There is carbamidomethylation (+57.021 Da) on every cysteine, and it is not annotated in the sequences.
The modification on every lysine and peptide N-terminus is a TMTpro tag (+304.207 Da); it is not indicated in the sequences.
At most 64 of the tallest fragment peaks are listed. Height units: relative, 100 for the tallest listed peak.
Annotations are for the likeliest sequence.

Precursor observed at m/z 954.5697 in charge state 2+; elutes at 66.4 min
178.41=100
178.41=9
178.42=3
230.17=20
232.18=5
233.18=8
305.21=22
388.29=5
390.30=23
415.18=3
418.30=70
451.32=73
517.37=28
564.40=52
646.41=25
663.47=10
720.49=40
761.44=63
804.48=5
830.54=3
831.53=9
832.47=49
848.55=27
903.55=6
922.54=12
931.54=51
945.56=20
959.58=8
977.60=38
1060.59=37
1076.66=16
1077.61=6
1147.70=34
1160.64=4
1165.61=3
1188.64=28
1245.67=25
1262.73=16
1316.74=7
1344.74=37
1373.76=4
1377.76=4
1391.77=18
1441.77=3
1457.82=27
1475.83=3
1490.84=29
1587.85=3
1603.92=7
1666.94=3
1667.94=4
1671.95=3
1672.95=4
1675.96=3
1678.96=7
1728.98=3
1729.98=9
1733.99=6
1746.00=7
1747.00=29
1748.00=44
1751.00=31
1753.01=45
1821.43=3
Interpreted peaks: y(1) 451.32, b(1) 418.30, b(4) 761.44, y(2) 564.40, b(6) 931.54, b(5) 832.47, y(4) 720.49, y(6) 977.60, b(7) 1060.59, b(10) 1344.74, y(8) 1147.70, y(11) 1490.84, b(2) 517.37, b(8) 1188.64, y(5) 848.55, b(11) 1457.82, b(9) 1245.67, b(3) 646.41, a(1) 390.30, intact tag 305.21, precursor-H2O++ 945.56, y(10) 1391.77, y(7) 1076.66, y(9) 1262.73, y(3) 663.47, y(5)-NH3 831.53, y(6)-H2O 959.58, a(10) 1316.74, a(6) 903.55, a(5) 804.48, a(8) 1160.64, y(10)-H2O 1373.76, internal-VEDA 415.18
Rank 1: IVEDAVEQGVLK 0.99
Modified residues: only the fixed ones
Monoisotopic mass: 1907.1225 Da
Precursor error: +1.2 ppm
Bond coverage: 11 of 11
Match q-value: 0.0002

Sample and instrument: Organism(s): Homo sapiens. Experimental condition: strain: HCT116; material: cell lysate; extract: soluble fraction after 48-58 °C heat gradient; multiplexed treatments: water control, O-acetyl-ADP-ribose, ADP-ribose, nicotinamide, NAD, AMP (1 mM each). The protease here was trypsin. Instrument: Orbitrap Fusion Lumos, HCD.